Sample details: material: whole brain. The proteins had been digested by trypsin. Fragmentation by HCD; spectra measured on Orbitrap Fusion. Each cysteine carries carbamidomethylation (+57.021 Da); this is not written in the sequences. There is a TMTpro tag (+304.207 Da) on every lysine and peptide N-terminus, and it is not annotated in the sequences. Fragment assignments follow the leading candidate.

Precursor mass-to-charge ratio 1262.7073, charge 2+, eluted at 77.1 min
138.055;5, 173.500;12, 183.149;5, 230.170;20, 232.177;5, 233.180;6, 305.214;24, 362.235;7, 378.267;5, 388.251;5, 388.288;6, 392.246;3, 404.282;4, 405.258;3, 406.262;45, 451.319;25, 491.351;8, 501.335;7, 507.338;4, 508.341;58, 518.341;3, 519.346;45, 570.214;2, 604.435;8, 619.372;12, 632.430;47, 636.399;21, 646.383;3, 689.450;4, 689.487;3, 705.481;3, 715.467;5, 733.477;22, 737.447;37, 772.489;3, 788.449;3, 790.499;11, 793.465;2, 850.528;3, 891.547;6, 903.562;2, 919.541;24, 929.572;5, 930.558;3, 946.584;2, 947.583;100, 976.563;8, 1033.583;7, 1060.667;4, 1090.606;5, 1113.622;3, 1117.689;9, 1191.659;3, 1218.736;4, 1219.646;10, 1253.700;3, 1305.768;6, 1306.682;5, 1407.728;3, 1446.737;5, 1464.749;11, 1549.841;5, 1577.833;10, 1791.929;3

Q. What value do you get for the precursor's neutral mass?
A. The expression (m/z − 1.00728) × 2 evaluates to 2523.400 Da.

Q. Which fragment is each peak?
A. [(451.319, "y1"), (508.341, "y2"), (636.399, "y3"), (737.447, "y4"), (850.528, "y5"), (947.583, "y6"), (1060.667, "y7"), (1117.689, "y8"), (1218.736, "y9"), (1305.768, "y10"), (1791.929, "y16"), (406.262, "b1"), (519.346, "b2"), (632.430, "b3"), (733.477, "b4"), (790.499, "b5"), (919.541, "b6"), (976.563, "b7"), (1033.583, "b8"), (1090.606, "b9"), (1219.646, "b10"), (1306.682, "b11"), (1407.728, "b12"), (1464.749, "b13"), (1577.833, "b14"), (619.372, "y3-NH3"), (929.572, "y6-H2O"), (930.558, "y6-NH3"), (501.335, "b2-H2O"), (715.467, "b4-H2O"), (772.489, "b5-H2O"), (1446.737, "b13-H2O"), (378.267, "a1"), (491.351, "a2"), (604.435, "a3"), (705.481, "a4"), (891.547, "a6"), (1191.659, "a10"), (1549.841, "a14"), (1253.700, "prec-H2O++"), (305.214, "tag ion")]

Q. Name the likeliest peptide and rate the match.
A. TLLTGEGGGESTGLPLTQGK
Certainty: high

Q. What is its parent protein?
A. Myosin phosphatase Rho interacting protein (Mprip, A0A0G2JUR5), residues 2268 to 2287.

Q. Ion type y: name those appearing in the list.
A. y1, y2, y3, y4, y5, y6, y7, y8, y9, y10 and y16.

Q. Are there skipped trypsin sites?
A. No missed cleavages.

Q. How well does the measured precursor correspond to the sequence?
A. Theoretical m/z = 1262.7093, thus error = -1.6 ppm.